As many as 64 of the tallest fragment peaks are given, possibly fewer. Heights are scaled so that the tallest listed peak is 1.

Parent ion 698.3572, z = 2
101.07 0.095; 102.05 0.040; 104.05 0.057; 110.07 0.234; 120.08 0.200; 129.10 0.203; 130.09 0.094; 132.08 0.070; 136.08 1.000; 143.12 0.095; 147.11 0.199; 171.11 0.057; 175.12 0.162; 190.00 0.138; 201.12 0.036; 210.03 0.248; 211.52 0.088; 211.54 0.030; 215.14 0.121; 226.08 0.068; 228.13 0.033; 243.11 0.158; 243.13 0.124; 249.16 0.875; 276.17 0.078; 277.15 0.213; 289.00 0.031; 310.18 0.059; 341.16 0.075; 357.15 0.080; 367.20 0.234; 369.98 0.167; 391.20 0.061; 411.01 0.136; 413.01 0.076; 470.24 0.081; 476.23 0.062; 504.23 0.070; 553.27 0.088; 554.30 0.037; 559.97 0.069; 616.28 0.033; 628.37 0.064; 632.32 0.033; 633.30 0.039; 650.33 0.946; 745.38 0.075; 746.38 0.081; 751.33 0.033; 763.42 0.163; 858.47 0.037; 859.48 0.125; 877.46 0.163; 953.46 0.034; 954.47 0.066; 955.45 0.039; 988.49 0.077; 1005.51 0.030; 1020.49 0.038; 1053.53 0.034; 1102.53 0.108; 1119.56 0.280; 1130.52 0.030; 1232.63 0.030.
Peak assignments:
101.07: imm. Q
129.10: y1-H2O+
130.09: y1-NH3+
136.08: imm. Y
147.11: y1+
228.13: internal IN
243.11: internal NQ
249.16: a2+
277.15: b2+
310.18: y2+
341.16: internal PWG
357.15: internal NQN
367.20: y3+
391.20: b3+
470.24: internal INQN
504.23: internal PWGY
553.27: y4+
633.30: b5+
650.33: y5+
746.38: b6+
763.42: y6+
877.46: y7+
988.49: y8-NH3+
1005.51: y8+
1102.53: y9-NH3+
1119.56: y9+
1232.63: y10+
Suggested sequence: YINQNLPWGYK
Chance of being right: 0.99
Modifications: none; Chemical formula: C67H94N16O17; Monoisotopic mass: 1394.6983 Da; Backbone bonds with an ion: 10 of 10; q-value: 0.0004; From protein: Alpha-2-HS-glycoprotein (AHSG, P02765); Location: 47-57; Species: Homo sapiens; Neutral mass: 1394.700 Da; Order taken from the database: none

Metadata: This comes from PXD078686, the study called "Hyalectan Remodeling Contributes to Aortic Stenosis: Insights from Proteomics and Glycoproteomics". Organism(s): Homo sapiens. Sample details: material: aortic valve leaflet; extract: 4 M guanidine hydrochloride extract (core matrisome), deglycosylated. The protease here was trypsin. Acquisition: HCD on Q Exactive HF.